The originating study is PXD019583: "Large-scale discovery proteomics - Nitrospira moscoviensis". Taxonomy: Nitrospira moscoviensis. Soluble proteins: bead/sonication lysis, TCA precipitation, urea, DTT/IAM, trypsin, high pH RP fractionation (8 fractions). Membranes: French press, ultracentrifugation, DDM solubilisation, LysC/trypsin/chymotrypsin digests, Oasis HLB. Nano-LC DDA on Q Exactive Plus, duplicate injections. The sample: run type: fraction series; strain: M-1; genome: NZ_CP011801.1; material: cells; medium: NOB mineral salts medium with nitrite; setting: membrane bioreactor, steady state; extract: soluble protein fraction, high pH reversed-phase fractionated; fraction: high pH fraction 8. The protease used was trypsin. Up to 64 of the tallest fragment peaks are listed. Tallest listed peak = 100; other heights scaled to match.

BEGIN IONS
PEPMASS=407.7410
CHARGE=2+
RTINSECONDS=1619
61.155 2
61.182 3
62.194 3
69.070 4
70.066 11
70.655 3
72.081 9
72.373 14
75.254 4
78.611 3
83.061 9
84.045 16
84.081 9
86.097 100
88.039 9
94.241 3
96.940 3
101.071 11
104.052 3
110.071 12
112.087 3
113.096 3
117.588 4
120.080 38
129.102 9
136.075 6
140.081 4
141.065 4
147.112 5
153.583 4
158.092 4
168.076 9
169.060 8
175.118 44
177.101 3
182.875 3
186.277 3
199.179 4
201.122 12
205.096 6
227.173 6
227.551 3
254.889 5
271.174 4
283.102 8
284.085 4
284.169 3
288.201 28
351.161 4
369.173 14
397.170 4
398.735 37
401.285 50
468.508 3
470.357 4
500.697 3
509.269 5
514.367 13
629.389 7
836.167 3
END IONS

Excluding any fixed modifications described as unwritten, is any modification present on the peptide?
Negative.

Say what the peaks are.
y1 +R 175.12, y2 +I 288.20, y3 +L 401.29, y4 +I 514.37, y5 +D 629.39, y2-NH3 271.17, b2-H2O 168.08, b2-NH3 169.06, b3-H2O 283.10, b3-NH3 284.09, b4-NH3 397.17, b5-H2O 509.27, a1 101.07, a2 158.09, p-H2O²⁺ 398.74, int. IL-CO 199.18, int. IL 227.17, Q-NH3 immonium 84.05, L/I immonium 86.10, D immonium 88.04, R-NH3 immonium 112.09

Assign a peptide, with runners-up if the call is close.
QGDILIR (99%)

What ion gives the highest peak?
The peak at m/z 86.097 is assigned to L/I immonium, which represents the immonium ion of leucine or isoleucine.

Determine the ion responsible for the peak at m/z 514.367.
The peak at m/z 514.367 is the ion y4, which here means the last 4 residues (ILIR), charge 1+.

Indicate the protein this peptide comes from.
UDP-glucose 4-epimerase (capD, A0A0K2GG11), residues 221 to 227.

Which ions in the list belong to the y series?
y1, y2, y3, y4 and y5.